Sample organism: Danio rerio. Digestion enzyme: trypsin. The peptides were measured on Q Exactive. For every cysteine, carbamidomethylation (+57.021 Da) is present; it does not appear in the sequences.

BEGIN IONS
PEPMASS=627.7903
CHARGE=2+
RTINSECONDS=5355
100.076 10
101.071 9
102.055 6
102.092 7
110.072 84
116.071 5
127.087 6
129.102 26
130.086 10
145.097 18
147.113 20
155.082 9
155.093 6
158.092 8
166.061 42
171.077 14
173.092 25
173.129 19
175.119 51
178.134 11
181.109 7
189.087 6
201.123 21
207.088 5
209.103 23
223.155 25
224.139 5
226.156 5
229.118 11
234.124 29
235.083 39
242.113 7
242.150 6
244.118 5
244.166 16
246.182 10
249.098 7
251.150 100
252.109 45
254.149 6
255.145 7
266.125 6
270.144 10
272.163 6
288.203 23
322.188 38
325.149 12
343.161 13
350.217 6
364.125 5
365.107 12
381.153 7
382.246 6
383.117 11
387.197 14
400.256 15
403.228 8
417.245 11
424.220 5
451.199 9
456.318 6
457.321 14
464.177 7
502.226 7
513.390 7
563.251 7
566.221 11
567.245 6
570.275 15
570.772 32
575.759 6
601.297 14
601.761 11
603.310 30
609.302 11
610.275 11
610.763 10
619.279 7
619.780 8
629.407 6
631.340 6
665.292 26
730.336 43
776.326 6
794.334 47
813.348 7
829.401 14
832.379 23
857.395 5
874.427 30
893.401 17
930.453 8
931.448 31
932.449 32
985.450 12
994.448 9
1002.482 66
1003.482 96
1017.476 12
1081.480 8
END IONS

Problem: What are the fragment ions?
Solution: y1 +R 175.119, y2 +L 288.203, y3 +E 417.245, y5 +VD 631.340, y7 +NE 874.427, y8 +E 1003.482, y9²⁺ +H 570.772, b2 +NH 252.109, b3 +E 381.153, y1-NH3 158.092, y7-NH3 857.395, y8-H2O 985.450, b2-NH3 235.083, b3-NH3 364.125, parent-NH3²⁺ 619.279, int. NEV-H2O 325.149, int. NEV 343.161, imm(E) 102.055, imm(H) 110.072, parent-NH3²⁺+i 619.780

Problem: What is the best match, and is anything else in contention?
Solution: NHENEVDELR (0.99)
Likely interfering peptide: LHAVNDAEVER (2+), giving b2 251.150, b3 322.188, y3 403.228, y5 603.310, y7 832.379, y8 931.448, y9 1002.482